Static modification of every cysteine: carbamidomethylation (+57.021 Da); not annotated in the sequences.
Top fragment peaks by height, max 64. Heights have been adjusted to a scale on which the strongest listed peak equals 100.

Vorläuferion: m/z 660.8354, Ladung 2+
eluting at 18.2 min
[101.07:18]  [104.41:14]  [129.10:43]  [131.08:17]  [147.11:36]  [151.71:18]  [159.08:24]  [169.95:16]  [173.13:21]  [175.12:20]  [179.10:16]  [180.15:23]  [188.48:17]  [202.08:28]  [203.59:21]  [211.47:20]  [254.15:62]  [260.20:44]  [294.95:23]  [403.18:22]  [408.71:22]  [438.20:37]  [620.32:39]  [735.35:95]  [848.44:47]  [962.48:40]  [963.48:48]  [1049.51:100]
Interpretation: GTISNLDSSADLK
Confidence in the match: 99%
Next best: none found
Modified residues: none
Elemental formula: C54H93N15O23
Theoretical neutral mass: 1319.6569 Da
Error: -0.5 ppm
Explained intensity: 69%
Organism: Xenopus laevis
Residues whose order the peaks leave open: G1-T2, S8-D11
Ions assigned:
y1+ 147.11
y2+ 260.20
y6+ 620.32
y7+ 735.35
y8+ 848.44
y9+ 962.48
y10+ 1049.51
b2+ 159.08
y1-H2O+ 129.10
b3-H2O+ 254.15
a2+ 131.08
int SN 202.08
int LDSS 403.18
y9+ 13C 963.48

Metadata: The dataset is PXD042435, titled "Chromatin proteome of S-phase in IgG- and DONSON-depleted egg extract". The sample originates from Xenopus laevis. Sample details: material: egg extract replicating chromatin; fraction: band 04. Digestion of the proteins employed trypsin. MS/MS acquired on Orbitrap Fusion Lumos.